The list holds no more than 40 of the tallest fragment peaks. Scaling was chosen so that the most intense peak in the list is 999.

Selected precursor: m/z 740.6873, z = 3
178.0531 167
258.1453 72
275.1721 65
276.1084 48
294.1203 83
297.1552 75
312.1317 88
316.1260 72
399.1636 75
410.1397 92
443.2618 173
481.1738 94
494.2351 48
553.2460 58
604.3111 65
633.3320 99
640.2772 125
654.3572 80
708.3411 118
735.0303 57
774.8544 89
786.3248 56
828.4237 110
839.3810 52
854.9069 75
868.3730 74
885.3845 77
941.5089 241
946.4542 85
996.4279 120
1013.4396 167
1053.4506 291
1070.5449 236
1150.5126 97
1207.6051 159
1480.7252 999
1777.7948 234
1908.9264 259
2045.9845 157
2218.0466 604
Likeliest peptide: SSHSIC[+57.0215]NVQHELSSPNPAQK, confident, 99%
Explained intensity: 54%
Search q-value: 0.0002
From protein: G kinase-anchoring protein 1 (Gkap1, Q9JMB0)
Protein positions: 85-104
Protein's organism: Mus musculus
Residues the ladder does not order: C6-N7, P15-N16, P17-A18, Q19-K20
Identified fragments:
1908.9264	y(17)
941.5089	y(9)
1070.5449	y(10)
1777.7948	b(16)
443.2618	y(4)
1013.4396	b(9)
1207.6051	y(11)
2045.9845	y(18)
640.2772	b(11)(2+)
996.4279	b(9)-NH3
828.4237	y(8)
1150.5126	b(10)
774.8544	b(14)-H2O(2+)
312.1317	b(3)
946.4542	y(17)-NH3(2+)
294.1203	b(3)-H2O
654.3572	y(6)
885.3845	b(8)
297.1552	int(PAQ)
854.9069	y(15)(2+)
399.1636	b(4)
868.3730	b(8)-NH3
258.1453	y(2)-NH3
604.3111	y(11)(2+)
275.1721	y(2)
786.3248	b(7)
494.2351	b(5)-H2O

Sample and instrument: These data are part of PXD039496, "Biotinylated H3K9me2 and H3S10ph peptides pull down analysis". The sample was obtained from Mus musculus. Sample details: strain: EGFP-SSC cell line; material: spermatogonial stem cell lysate; treatment: H3K9me2 peptide bait; time: 48 h differentiation co-culture; extract: biotin-streptavidin peptide pull-down, on-bead digest. The protein sample was treated with trypsin for digestion. Instrument | Orbitrap Fusion Lumos. Where isotope peaks gave a fragment's charge, it was converted to its singly charged m/z.